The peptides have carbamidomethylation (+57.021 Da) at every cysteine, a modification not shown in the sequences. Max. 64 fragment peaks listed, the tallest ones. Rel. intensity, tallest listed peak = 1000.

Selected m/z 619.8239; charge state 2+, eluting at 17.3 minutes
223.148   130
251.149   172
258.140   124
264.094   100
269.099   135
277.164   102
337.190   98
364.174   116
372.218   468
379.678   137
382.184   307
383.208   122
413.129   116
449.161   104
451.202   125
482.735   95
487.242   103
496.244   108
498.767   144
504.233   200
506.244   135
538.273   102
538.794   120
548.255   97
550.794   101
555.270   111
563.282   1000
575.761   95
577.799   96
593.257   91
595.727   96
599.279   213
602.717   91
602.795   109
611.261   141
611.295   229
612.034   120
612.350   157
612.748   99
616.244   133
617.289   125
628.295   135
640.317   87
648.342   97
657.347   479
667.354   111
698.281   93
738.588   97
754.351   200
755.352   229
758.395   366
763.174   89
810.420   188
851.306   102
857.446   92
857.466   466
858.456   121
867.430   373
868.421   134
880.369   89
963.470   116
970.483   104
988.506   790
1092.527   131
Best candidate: IHMVTGLDPQK (prob. 99%)
Formula: C54H91N15O16S | Calculated monoisotopic mass: 1237.6489 Da | Precursor error: -12.6 ppm | Intensity explained: 49% | Bonds covered: 9 of 10 | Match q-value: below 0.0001 | Measured neutral mass: 1237.633 Da | Order not shown by the fragments: G6-L7
Explained peaks:
372.218: y3
487.242: y4
657.347: y6
758.395: y7
857.466: y8
988.506: y9
563.282: y10++
251.149: b2
382.184: b3
867.430: b8
482.735: b9++
1092.527: b10
258.140: y2-NH3
640.317: y6-NH3
970.483: y9-H2O
364.174: b3-H2O
538.273: b10-NH3++
223.148: a2

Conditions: Sample details: organism: Macaca fascicularis; material: sperm. Protease: trypsin. The spectra were recorded on timsTOF Pro.